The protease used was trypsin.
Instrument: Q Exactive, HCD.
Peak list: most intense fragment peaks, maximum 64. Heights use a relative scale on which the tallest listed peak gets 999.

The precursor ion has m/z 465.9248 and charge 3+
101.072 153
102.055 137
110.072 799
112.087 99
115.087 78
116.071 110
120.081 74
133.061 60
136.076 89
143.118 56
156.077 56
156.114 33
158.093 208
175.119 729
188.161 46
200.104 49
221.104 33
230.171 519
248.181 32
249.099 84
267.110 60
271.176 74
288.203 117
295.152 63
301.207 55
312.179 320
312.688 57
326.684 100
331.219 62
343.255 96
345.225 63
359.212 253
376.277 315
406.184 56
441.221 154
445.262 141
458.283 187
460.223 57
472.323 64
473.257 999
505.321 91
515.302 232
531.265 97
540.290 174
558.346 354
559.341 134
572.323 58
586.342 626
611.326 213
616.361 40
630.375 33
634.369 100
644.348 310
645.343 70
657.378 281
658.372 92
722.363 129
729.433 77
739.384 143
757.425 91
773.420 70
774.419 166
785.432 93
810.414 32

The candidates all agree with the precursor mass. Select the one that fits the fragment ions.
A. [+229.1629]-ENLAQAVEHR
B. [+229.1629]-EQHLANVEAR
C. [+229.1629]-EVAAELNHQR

Selected: A, [+229.1629]-ENLAQAVEHR. Matching b and y ions: 12 for A, 3 for B and 4 for C.

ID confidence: high, 99%
Peak annotations:
175.119: y1
312.179: y2
441.221: y3
540.290: y4
611.326: y5
739.384: y6
810.414: y7
359.212: b1
473.257: b2
586.342: b3
657.378: b4
785.432: b5
158.093: y1-NH3
295.152: y2-NH3
722.363: y6-NH3
331.219: a1
445.262: a2
558.346: a3
200.104: int. AQ
249.099: int. EH-H2O
267.110: int. EH
101.072: immonium Q
102.055: immonium E
110.072: immonium H
112.087: immonium R-NH3
230.171: cleaved tag